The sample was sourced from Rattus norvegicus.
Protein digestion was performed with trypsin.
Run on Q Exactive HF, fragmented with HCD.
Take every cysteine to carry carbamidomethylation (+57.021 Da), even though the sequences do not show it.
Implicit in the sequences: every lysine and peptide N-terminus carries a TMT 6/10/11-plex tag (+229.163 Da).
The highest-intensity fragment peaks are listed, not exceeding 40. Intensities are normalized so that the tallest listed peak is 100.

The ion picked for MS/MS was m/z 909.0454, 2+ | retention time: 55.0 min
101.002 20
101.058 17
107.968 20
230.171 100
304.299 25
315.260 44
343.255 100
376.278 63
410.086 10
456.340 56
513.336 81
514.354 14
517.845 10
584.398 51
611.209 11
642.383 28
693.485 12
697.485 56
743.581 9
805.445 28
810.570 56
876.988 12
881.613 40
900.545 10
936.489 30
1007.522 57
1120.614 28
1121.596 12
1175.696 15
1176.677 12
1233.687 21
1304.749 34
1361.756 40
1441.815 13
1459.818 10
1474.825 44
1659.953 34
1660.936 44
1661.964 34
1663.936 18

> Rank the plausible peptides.
#1 ILGALIAMYEHK | very strong, 99%

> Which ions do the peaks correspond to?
[(230.17, "intact tag"), (315.26, "a1+"), (343.26, "b1+"), (376.28, "y1+"), (456.34, "b2+"), (513.34, "y2+"), (584.40, "b4+"), (642.38, "y3+"), (697.49, "b5+"), (805.45, "y4+"), (810.57, "b6+"), (881.61, "b7+"), (900.55, "p-NH3++"), (936.49, "y5+"), (1007.52, "y6+"), (1120.61, "y7+"), (1175.70, "b9+"), (1233.69, "y8+"), (1304.75, "b10+"), (1361.76, "y10+"), (1441.82, "b11+"), (1474.83, "y11+")]

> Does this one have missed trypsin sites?
Count: 0.

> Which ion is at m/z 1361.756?
m/z 1361.756 is y10+: the last 10 residues (GALIAMYEHK), charge 1+.